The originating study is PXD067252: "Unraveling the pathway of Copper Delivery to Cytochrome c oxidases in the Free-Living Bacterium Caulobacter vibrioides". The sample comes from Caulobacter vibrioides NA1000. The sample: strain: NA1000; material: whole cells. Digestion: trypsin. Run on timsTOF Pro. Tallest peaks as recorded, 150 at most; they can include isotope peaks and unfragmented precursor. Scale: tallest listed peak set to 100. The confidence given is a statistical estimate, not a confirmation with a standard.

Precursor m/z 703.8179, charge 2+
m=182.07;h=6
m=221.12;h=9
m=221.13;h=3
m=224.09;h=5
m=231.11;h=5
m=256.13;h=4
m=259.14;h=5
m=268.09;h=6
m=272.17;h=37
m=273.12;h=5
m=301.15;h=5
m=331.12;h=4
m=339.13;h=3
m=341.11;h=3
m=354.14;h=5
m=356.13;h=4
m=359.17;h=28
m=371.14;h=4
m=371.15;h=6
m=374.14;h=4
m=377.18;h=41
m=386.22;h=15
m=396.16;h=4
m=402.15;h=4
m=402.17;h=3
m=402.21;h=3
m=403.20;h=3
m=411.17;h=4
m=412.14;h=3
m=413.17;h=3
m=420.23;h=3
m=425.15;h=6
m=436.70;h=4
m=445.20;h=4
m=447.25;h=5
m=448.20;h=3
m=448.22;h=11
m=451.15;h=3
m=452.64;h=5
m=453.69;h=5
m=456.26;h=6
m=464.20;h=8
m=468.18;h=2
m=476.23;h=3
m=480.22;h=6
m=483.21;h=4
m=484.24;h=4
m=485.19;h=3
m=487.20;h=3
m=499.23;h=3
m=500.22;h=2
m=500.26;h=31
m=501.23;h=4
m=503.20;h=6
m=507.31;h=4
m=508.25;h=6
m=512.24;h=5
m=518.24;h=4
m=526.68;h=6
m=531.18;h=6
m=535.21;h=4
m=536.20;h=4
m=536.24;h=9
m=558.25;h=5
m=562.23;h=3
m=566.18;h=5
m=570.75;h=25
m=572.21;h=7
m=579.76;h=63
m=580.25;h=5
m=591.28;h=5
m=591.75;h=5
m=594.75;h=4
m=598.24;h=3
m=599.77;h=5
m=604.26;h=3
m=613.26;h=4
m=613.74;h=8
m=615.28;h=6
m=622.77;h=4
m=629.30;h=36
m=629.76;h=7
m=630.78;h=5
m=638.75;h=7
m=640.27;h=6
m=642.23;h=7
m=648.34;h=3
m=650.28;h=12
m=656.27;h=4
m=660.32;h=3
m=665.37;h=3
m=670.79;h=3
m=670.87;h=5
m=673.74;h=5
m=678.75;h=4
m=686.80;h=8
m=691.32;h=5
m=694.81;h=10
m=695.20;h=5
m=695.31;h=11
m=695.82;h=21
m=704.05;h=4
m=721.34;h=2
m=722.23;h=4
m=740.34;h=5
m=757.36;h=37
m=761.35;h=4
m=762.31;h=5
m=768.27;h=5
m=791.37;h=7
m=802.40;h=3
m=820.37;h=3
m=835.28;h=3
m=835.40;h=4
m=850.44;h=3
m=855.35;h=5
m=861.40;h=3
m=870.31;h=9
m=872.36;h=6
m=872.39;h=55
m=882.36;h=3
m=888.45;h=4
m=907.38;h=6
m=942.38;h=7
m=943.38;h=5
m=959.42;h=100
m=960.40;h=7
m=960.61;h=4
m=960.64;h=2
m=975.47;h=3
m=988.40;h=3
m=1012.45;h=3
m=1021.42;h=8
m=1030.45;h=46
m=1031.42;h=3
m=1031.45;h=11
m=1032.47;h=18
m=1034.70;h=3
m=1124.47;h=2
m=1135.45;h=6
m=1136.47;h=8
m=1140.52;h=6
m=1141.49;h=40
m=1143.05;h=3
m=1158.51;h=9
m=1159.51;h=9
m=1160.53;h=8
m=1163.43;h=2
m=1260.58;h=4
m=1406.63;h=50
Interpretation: FTQASDQENNPR
ID confidence: 0.99
Modifications: none | Species: Caulobacter vibrioides | Measured neutral mass: 1405.621 Da | Order taken from the database: F1-T2, P11-R12
Ions assigned:
- 959.42: y8
- 579.76: y10++
- 872.39: y7
- 1406.63: prec
- 1030.45: y9
- 377.18: b3
- 1141.49: y10-NH3
- 757.36: y6
- 272.17: y2
- 629.30: y5
- 500.26: y4
- 359.17: b3-H2O
- 570.75: y10-H2O++
- 386.22: y3
- 650.28: b6
- 448.22: b4
- 695.31: prec-NH3++
- 1031.45: y9 isotope
- 694.81: prec-H2O++
- 1158.51: y10
- 1159.51: y10 isotope
- 1021.42: b9
- 942.38: y8-NH3
- 907.38: b8
- 480.22: y8++
- 1140.52: y10-H2O
- 1135.45: b10
- 301.15: int TQA
- 740.34: y6-NH3
- 855.35: y7-NH3
- 943.38: y8-NH3 isotope
- 231.11: b2-H2O
- 331.12: int SDQ
- 436.70: y7++
- 1012.45: y9-H2O
- 221.13: a2